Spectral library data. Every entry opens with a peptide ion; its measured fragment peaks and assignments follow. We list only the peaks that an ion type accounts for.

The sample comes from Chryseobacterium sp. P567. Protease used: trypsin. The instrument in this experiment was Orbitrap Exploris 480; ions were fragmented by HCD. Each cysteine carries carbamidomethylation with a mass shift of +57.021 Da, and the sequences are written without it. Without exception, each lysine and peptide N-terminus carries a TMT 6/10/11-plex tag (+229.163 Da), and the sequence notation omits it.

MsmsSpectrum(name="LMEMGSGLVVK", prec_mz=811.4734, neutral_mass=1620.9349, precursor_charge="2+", ions=[(230.170, 10000, "tag ion"), (315.259, 1027, "a1"), (343.254, 1966, "b1"), (376.276, 5914, "y1"), (474.295, 1065, "b2"), (475.344, 1459, "y2"), (574.413, 950, "y3"), (575.342, 496, "a3"), (603.337, 1939, "b3"), (706.384, 417, "a4"), (734.377, 832, "b4"), (744.517, 508, "y5"), (791.393, 506, "b5"), (802.469, 538, "precursor-H2O^2"), (831.547, 407, "y6"), (878.428, 429, "b6"), (888.571, 1021, "y7"), (935.453, 1052, "b7"), (1019.610, 909, "y8"), (1048.537, 1611, "b8"), (1147.604, 1312, "b9"), (1246.676, 815, "b10"), (1279.693, 1054, "y10")])
Confidence: almost certain, 99%

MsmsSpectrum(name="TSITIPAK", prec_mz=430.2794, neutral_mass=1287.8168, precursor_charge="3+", ions=[(141.102, 1586, "PA-CO internal"), (169.097, 656, "PA internal"), (230.170, 2096, "tag ion"), (272.686, 5972, "y3^2"), (303.223, 190, "a1"), (331.217, 938, "b1"), (376.275, 5728, "y1"), (390.254, 274, "a2"), (400.239, 380, "b2-H2O"), (418.250, 3477, "b2"), (447.312, 8721, "y2"), (503.339, 1405, "a3"), (513.323, 455, "b3-H2O"), (526.354, 177, "y3-H2O"), (531.333, 4546, "b3"), (544.365, 10000, "y3"), (604.386, 1031, "a4"), (614.370, 6050, "b4-H2O"), (632.381, 8623, "b4"), (657.451, 144, "y4"), (717.470, 578, "a5"), (727.453, 526, "b5-H2O"), (745.464, 729, "b5")])
Confidence: almost certain, 99%

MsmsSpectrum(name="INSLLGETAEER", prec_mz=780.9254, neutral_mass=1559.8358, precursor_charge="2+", ions=[(112.087, 728, "immonium R-NH3"), (158.092, 1064, "y1-NH3"), (175.119, 6311, "y1"), (230.170, 10000, "tag ion"), (287.135, 709, "y2-NH3"), (304.161, 5377, "y2"), (315.259, 3082, "a1"), (343.254, 3093, "b1"), (429.302, 593, "a2"), (457.298, 2395, "b2"), (516.333, 562, "a3"), (544.329, 1873, "b3"), (605.289, 1711, "y5"), (629.418, 986, "a4"), (657.413, 2915, "b4"), (770.496, 2172, "b5"), (791.351, 1566, "y7"), (827.517, 872, "b6"), (904.437, 1268, "y8"), (956.561, 1413, "b7"), (1017.526, 616, "y9"), (1057.613, 621, "b8"), (1104.552, 794, "y10"), (1218.591, 1829, "y11")])
Confidence: almost certain, 99%

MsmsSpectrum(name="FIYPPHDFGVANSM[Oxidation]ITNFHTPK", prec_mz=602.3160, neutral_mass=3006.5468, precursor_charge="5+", ions=[(110.071, 4790, "immonium H"), (120.081, 1210, "immonium F"), (136.076, 1562, "immonium Y"), (186.087, 334, "AN internal"), (216.097, 549, "TN internal"), (230.170, 1109, "tag ion"), (235.075, 508, "SM[Oxidation] internal"), (237.168, 822, "y2^2"), (239.114, 563, "HT internal"), (285.135, 435, "FH internal"), (320.124, 328, "DFG internal"), (347.216, 1157, "y4-H2O^2"), (356.221, 451, "y4^2"), (376.275, 2186, "y1"), (377.238, 703, "b1"), (420.750, 545, "y5-H2O^2"), (447.199, 637, "PPHD internal"), (473.328, 10000, "y2"), (486.777, 421, "y6^2"), (490.322, 2205, "b2"), (492.779, 1061, "b6^2"), (500.225, 396, "TNFH internal"), (528.295, 1168, "y7-H2O^2"), (537.301, 1656, "y7^2"), (550.292, 3550, "b7^2"), (556.365, 370, "y3-H2O"), (574.376, 2598, "y3"), (584.837, 861, "y8-H2O^2"), (593.842, 1417, "y8^2"), (623.826, 1238, "b8^2"), (624.328, 1337, "b8^2+i"), (651.288, 316, "PPHDFG internal"), (652.337, 6660, "b9^2"), (653.386, 4680, "b3"), (693.426, 541, "y4-H2O"), (701.871, 2959, "b10^2"), (702.372, 3372, "b10^2+i"), (710.875, 351, "y10^2"), (711.439, 941, "y4"), (737.390, 1709, "b11^2"), (737.890, 1970, "b11^2+i"), (750.439, 400, "b4"), (794.410, 745, "b12^2"), (794.911, 1040, "b12^2+i"), (828.919, 431, "b13-H2O^2"), (829.422, 754, "b13-H2O^2+i"), (984.552, 305, "b6")])
Confidence: almost certain, 99%

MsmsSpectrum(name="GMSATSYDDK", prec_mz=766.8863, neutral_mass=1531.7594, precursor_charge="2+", ions=[(136.076, 248, "immonium Y"), (230.170, 9449, "tag ion"), (259.196, 495, "a1"), (287.191, 2611, "b1"), (376.275, 10000, "y1"), (390.237, 1722, "a2"), (418.232, 2516, "b2"), (477.268, 898, "a3"), (491.302, 6860, "y2"), (505.264, 2981, "b3"), (548.306, 1241, "a4"), (576.301, 2870, "b4"), (606.328, 1454, "y3"), (649.352, 764, "a5"), (677.348, 2479, "b5"), (736.385, 376, "a6"), (746.366, 574, "b6-H2O"), (757.880, 2876, "precursor-H2O^2"), (764.380, 2062, "b6"), (769.392, 1258, "y4"), (856.423, 2479, "y5"), (899.446, 648, "a7"), (909.430, 214, "b7-H2O"), (927.443, 1128, "b7"), (957.471, 2178, "y6"), (1024.458, 259, "b8-H2O"), (1028.510, 1220, "y7"), (1042.469, 5283, "b8"), (1115.539, 2194, "y8"), (1139.486, 405, "b9-H2O"), (1157.497, 6069, "b9"), (1246.583, 929, "y9")])
Confidence: almost certain, 99%

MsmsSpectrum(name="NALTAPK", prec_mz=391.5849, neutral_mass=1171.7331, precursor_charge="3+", ions=[(230.170, 5811, "tag ion"), (237.168, 5903, "y2^2"), (344.213, 1863, "b1"), (376.276, 9678, "y1"), (387.255, 1229, "a2"), (415.250, 7275, "b2"), (473.328, 10000, "y2"), (500.340, 602, "a3"), (528.334, 3618, "b3"), (544.366, 670, "y3"), (611.371, 4292, "b4-H2O"), (629.384, 2744, "b4"), (645.413, 387, "y4"), (700.420, 355, "b5")])
Confidence: almost certain, 99%